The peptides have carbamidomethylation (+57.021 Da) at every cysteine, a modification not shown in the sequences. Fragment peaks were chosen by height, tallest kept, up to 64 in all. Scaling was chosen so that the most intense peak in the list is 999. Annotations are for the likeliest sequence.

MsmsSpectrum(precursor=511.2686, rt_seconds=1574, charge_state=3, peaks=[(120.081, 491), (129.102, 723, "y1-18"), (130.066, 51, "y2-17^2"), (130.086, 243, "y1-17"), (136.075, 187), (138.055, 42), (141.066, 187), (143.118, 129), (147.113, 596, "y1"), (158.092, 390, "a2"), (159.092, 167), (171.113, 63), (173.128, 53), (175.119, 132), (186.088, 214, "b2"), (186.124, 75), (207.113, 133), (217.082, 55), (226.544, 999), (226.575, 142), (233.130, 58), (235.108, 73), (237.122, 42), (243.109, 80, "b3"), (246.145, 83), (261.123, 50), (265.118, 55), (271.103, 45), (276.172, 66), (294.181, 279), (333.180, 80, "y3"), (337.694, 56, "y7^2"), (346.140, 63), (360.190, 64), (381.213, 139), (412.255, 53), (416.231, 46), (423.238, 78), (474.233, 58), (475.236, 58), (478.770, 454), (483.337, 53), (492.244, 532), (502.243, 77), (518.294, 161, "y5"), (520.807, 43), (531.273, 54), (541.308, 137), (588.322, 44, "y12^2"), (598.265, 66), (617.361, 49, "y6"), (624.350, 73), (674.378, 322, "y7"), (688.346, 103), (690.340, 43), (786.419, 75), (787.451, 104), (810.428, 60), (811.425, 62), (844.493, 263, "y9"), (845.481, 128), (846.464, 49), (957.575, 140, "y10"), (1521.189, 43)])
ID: NAGNAM[+15.9949]LGIGVGKGEK
ID confidence: 99%
Next best: n/a
Chemical formula: C63H110N20O22S
Calculated monoisotopic mass: 1530.7824 Da
Mass error: +1.0 ppm
Intensity explained: 35%
Cleavages seen: 10 of 15
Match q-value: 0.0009
Protein match: Cell division protein FtsZ (ftsZ, H9UAH5)
Neutral mass: 1530.784 Da
Residues the ladder does not order: N1-A2, A5-M6, G8-I9, G12-K13, G14-E15

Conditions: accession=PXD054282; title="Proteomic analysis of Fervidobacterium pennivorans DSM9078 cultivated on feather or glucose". The sample analysed here came from Fervidobacterium pennivorans DSM 9078. Recorded for this sample: strain: DSM 9078; genome: CP003260. The peptides result from digestion with trypsin. MS/MS acquired on Orbitrap Exploris 480.